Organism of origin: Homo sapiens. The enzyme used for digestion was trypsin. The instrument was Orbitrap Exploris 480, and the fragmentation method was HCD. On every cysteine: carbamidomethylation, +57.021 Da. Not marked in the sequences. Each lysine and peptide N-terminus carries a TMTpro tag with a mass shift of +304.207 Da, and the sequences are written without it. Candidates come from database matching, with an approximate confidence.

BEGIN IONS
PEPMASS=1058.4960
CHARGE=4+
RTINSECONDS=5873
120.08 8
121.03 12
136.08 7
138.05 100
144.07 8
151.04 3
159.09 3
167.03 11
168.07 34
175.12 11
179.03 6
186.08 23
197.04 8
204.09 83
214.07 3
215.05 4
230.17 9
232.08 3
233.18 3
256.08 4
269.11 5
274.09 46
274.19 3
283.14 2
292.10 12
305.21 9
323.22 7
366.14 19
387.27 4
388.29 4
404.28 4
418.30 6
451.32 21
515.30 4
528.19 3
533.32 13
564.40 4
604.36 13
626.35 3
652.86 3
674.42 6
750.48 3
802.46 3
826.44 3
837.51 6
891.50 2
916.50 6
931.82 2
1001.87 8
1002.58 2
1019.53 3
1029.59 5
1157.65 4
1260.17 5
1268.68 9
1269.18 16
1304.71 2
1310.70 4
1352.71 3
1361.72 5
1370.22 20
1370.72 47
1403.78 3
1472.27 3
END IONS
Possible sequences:
  LDAPTNLQFVNETDSTVLVR, glycosylated (about 1695 Da of glycan, composition uncertain) 90%
Observed mass: 4229.955 Da
Annotation:
  120.08 imm(F)
  138.05 ox HexNAc fragment
  144.07 ox HexNAc fragment
  168.07 ox HexNAc-2H2O
  175.12 y1+
  186.08 ox HexNAc-H2O
  204.09 ox HexNAc
  274.09 ox NeuAc-H2O
  274.19 y2+
  292.10 ox NeuAc
  305.21 whole tag
  366.14 ox HexHexNAc
  387.27 y3+
  418.30 b1+
  528.19 ox Hex2HexNAc
  533.32 b2+
  604.36 b3+
  674.42 y6+
  802.46 b5+
  916.50 b6+
  1019.53 y9+
  1029.59 b7+
  1157.65 b8+
  1268.68 Y0++
  1269.18 Y0++ M+1
  1304.71 b9+
  1370.22 Y1++
  1370.72 Y1++ M+1
  1403.78 b10+